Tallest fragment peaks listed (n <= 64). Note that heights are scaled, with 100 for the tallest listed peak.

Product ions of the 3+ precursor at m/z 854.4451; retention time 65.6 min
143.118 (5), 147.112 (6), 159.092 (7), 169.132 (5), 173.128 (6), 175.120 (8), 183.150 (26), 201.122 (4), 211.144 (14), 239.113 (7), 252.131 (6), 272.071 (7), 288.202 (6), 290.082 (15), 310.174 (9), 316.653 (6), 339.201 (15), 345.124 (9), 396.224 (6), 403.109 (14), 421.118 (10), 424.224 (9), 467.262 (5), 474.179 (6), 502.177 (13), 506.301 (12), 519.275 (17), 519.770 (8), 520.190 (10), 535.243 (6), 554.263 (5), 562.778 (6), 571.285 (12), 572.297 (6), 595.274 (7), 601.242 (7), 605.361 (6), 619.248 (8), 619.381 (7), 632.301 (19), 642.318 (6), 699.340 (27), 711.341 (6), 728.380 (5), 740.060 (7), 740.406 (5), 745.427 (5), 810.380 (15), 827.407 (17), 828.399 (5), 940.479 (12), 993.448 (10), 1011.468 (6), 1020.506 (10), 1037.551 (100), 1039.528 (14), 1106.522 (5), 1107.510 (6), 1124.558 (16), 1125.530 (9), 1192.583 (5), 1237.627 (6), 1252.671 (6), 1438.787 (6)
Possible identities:
1. EC(+57.02)MVVKTYLISSIPLQGAFNYK (confidence 0.99)
Formula: C117H185N27O33S2
Share of listed intensity explained: 69%
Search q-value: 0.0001
From protein: Prolactin-inducible protein (PIP, P12273)
Location: 64-85
Organism: Homo sapiens
Order taken from the database: E1-C2, K6-Y8, S11-I13
Labelled peaks: 147.112 y1, 310.174 y2, 424.224 y3, 571.285 y4, 642.318 y5, 699.340 y6, 827.407 y7, 940.479 y8, 1037.551 y9, 519.275 y9^2, 290.082 b2, 421.118 b3, 520.190 b4, 619.248 b5, 1011.468 b8, 1124.558 b9, 562.778 b9^2, 1237.627 b10, 554.263 y4-NH3, 810.380 y7-NH3, 1020.506 y9-NH3, 272.071 b2-H2O, 403.109 b3-H2O, 502.177 b4-H2O, 601.242 b5-H2O, 993.448 b8-H2O, 1106.522 b9-H2O, 1107.510 b9-NH3, 173.128 internal IS-CO, 183.150 internal IP-CO, 201.122 internal IS, 211.144 internal IP, 339.201 internal PLQ, 396.224 internal PLQG, 467.262 internal PLQGA

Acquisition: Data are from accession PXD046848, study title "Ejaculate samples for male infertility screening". The sample was taken from Homo sapiens. Experimental condition: material: seminal plasma; clinical group: healthy normozoospermic fertile. Proteins were subjected to digestion with trypsin. Instrument: Q Exactive HF.